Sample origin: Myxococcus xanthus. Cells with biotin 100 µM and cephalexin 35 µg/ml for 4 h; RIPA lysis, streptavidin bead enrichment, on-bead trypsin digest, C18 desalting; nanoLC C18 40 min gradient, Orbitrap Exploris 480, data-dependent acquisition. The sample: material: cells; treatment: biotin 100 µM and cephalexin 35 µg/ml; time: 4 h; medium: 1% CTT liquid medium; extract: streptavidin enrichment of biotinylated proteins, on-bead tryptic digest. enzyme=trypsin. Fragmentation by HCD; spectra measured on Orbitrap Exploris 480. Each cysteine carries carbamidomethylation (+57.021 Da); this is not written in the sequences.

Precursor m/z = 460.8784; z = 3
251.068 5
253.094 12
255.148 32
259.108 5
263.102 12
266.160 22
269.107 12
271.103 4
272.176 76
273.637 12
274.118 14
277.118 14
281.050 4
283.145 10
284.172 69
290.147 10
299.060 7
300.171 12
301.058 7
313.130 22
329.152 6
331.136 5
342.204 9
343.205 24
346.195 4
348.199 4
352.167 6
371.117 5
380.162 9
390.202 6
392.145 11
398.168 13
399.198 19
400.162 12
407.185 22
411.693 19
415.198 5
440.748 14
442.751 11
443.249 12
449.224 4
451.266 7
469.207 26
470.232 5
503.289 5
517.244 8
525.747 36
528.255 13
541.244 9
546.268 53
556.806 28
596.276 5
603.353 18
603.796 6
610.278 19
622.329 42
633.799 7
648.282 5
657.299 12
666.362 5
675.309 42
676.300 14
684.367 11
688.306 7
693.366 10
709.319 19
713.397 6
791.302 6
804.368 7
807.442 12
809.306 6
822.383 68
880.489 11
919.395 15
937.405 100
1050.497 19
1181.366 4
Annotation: [(937.405, "y7"), (272.176, "int(WI-CO)"), (284.172, "y2"), (822.383, "y6"), (546.268, "y4"), (675.309, "y5"), (525.747, "y8^2"), (469.207, "y7^2"), (266.160, "y2-H2O"), (313.130, "b3-H2O"), (610.278, "y9-NH3^2"), (399.198, "y3"), (1050.497, "y8"), (411.693, "y6^2"), (919.395, "y7-H2O"), (277.118, "int(FE)"), (274.118, "int(SW)"), (528.255, "y4-H2O"), (253.094, "int(DH)"), (657.299, "y5-H2O"), (273.637, "y4^2"), (400.162, "int(FDH)"), (300.171, "int(WI)"), (263.102, "int(DF)"), (392.145, "int(DFE)"), (541.244, "b5-H2O"), (804.368, "y6-H2O"), (688.306, "b6-H2O"), (329.152, "y5-H2O^2"), (331.136, "b3"), (415.198, "int(WID)"), (259.108, "int(FE-H2O)")]
Best match: GSWIDFEFDHK
P(correct): 99%
PTMs: none; Monoisotopic mass: 1379.6146 Da; Precursor error: -0.9 ppm; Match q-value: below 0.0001; From protein: DNA-directed RNA polymerase subunit beta (rpoB, Q1D7U3); Protein positions: 187-197; Protein's organism: Myxococcus xanthus; Precursor neutral mass: 1379.613 Da; Order not shown by the fragments: G1-W3, H10-K11